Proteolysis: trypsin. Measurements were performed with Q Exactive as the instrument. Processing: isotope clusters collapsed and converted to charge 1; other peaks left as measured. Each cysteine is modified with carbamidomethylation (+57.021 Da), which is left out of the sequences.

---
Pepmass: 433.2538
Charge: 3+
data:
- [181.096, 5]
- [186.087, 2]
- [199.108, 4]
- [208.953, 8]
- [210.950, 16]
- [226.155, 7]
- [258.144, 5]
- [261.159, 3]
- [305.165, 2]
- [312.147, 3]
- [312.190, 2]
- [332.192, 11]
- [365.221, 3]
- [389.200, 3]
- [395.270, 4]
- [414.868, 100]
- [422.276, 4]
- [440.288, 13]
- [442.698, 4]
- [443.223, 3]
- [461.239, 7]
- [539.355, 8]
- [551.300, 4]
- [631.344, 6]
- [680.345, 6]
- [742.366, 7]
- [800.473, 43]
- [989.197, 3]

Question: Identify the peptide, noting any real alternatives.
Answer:
1. KPTLVQGLEGQK: confident

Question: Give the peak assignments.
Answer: 226.155 is b2, 258.144 is y2-NH3, 312.190 is int. PTL, 332.192 is y3, 422.276 is b4-H2O, 440.288 is b4, 443.223 is y4-H2O, 461.239 is y4, 539.355 is b5, 631.344 is y6, 742.366 is y7-NH3

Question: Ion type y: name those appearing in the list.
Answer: y3, y4 and y6.

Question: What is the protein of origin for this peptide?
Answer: E3 ubiquitin-protein ligase HERC2 (HERC2, O95714), residues 3299 to 3310.

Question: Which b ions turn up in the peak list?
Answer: b2, b4 and b5.